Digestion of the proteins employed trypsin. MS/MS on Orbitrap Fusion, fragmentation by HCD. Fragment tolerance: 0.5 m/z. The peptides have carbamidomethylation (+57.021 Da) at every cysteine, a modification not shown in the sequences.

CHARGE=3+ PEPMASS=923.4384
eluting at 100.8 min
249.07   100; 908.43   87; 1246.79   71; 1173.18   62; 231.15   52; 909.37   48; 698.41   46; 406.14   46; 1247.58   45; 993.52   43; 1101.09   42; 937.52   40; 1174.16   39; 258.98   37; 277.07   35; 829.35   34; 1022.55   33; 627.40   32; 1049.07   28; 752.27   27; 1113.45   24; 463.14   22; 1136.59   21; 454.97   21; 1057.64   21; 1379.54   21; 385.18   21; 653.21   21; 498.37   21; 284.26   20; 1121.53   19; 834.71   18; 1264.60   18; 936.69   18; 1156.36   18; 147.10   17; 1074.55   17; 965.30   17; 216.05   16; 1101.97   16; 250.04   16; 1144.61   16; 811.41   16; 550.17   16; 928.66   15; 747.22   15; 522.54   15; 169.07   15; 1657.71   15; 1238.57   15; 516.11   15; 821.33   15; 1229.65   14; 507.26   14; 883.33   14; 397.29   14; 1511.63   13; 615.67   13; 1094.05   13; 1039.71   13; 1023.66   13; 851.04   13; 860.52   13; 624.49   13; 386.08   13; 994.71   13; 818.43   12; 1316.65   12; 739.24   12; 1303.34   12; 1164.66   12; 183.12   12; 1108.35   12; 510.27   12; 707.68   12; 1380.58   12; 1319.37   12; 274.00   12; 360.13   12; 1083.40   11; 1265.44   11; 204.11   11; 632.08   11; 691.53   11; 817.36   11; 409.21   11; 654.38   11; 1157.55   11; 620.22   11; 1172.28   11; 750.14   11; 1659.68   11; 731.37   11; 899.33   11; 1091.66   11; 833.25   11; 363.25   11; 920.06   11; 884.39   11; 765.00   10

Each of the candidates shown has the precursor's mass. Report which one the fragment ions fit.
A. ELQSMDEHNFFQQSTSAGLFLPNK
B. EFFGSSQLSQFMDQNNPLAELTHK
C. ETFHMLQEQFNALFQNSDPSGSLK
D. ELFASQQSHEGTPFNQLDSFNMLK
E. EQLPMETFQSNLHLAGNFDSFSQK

B
Count of matched b and y ions: 6 for A, 25 for B, 4 for C, 3 for D and 6 for E.

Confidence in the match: firm
Fragment annotation: 249.07: a2, 908.43: y8, 1246.79: y22^2, 1173.18: y21^2, 909.37: y8+i, 698.41: y6, 406.14: b3-H2O or y7^2, 993.52: y17^2, 1101.09: y19^2, 277.07: b2, 829.35: y14^2, 1022.55: y9, 627.40: y5, 463.14: b4-H2O, 1136.59: y10, 1057.64: y18^2, 385.18: y3, 498.37: y4, 284.26: y2, 1264.60: y11, 147.10: y1, 1144.61: y20^2, 811.41: y7, 550.17: b5-H2O, 1657.71: y14, 1023.66: y9+i, 1265.44: y11+i